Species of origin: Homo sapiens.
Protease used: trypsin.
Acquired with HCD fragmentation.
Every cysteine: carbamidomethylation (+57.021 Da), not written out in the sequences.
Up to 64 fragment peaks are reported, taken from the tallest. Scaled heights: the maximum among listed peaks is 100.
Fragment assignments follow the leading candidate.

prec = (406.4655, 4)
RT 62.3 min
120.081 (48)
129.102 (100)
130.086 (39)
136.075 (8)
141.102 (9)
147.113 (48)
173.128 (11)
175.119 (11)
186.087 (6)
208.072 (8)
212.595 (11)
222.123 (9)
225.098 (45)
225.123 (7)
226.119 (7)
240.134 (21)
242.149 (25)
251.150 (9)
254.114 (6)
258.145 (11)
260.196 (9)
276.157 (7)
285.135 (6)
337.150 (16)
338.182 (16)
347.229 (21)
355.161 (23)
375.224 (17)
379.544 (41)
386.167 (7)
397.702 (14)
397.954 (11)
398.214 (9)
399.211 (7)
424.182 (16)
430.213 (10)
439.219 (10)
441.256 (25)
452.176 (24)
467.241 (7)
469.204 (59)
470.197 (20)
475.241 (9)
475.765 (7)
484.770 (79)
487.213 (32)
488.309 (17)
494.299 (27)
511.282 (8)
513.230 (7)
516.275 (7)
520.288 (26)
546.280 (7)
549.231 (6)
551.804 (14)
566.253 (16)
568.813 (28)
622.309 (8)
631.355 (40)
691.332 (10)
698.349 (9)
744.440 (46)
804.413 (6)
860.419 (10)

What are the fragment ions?
120.081 = immonium F | 129.102 = y1-18 | 130.086 = y1-17 | 147.113 = y1 | 225.098 = internal SH | 240.134 = b2-18 | 251.150 = internal HL | 258.145 = b2 | 260.196 = y2 | 285.135 = internal HF | 338.182 = internal SHL | 347.229 = y3 | 355.161 = b3-18 | 379.544 = y10^3 | 441.256 = y7^2 | 469.204 = b4-18 | 475.241 = internal SHLH | 475.765 = y8-18^2 | 484.770 = y8^2 | 487.213 = b4 | 494.299 = y4 | 511.282 = y9-18^2 | 520.288 = y9^2 | 566.253 = b5-18 | 568.813 = y10^2 | 631.355 = y5 | 744.440 = y6

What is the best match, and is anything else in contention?
EKDNPASHLHFSIK (0.99)